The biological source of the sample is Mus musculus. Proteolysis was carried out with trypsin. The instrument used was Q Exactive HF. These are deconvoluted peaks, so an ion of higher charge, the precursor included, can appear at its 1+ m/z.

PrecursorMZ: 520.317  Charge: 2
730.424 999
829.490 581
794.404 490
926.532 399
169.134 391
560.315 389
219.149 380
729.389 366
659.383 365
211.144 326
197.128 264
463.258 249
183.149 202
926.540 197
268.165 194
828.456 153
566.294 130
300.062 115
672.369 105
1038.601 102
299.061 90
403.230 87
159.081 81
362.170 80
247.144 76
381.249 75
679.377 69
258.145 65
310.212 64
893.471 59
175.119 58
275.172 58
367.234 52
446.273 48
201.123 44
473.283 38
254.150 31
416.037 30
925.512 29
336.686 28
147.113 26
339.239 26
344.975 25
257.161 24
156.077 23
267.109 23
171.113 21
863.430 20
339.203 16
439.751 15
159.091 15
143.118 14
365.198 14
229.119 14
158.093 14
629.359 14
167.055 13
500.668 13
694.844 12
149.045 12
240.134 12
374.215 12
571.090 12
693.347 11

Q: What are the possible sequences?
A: LPVAVSVQAR
Est. probability: 99%
Also possible: -

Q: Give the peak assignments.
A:
- 175.12: y1
- 374.22: y3
- 473.28: y4
- 560.32: y5
- 659.38: y6
- 730.42: y7
- 829.49: y8
- 926.54: y9
- 211.14: b2
- 310.21: b3
- 381.25: b4
- 158.09: y1-NH3
- 183.15: a2
- 143.12: internal-VA-CO
- 169.13: internal-PV-CO
- 171.11: internal-VA
- 197.13: internal-PV
- 240.13: internal-AVS-H2O
- 258.15: internal-AVS
- 268.17: internal-PVA
- 367.23: internal-PVAV

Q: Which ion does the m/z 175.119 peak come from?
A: The m/z 175.119 peak is y1, meaning the last residue (R), charge 1+.